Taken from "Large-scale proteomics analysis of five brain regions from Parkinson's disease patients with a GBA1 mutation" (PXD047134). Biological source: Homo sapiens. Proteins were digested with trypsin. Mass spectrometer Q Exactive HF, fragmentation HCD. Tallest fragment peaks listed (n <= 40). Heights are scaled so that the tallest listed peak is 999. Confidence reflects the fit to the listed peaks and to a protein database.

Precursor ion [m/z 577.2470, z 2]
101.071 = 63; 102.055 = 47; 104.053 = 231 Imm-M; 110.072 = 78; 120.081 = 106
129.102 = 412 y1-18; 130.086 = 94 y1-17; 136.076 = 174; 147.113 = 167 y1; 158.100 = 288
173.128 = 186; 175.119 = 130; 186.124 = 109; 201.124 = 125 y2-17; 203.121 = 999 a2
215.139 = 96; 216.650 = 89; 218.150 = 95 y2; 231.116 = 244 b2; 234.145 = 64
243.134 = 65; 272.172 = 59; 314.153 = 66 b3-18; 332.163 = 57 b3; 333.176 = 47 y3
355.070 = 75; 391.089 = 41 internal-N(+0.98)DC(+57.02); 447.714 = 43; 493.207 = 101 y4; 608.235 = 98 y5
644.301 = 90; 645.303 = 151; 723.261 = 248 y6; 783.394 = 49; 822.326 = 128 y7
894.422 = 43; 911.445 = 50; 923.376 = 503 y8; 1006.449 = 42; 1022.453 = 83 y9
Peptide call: MVTVN(+0.98)DC(+57.02)DAK
Match confidence: confident
Mods: deamidation on N5 and carbamidomethylation on C7
Chemical formula: C45H76N12O19S2
Theoretical neutral mass: 1152.4791 Da
Precursor error: +0.3 ppm
Explained intensity: 64%
Bond coverage: 9 of 9
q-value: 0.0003
Protein's organism: Homo sapiens
Observed mass: 1152.479 Da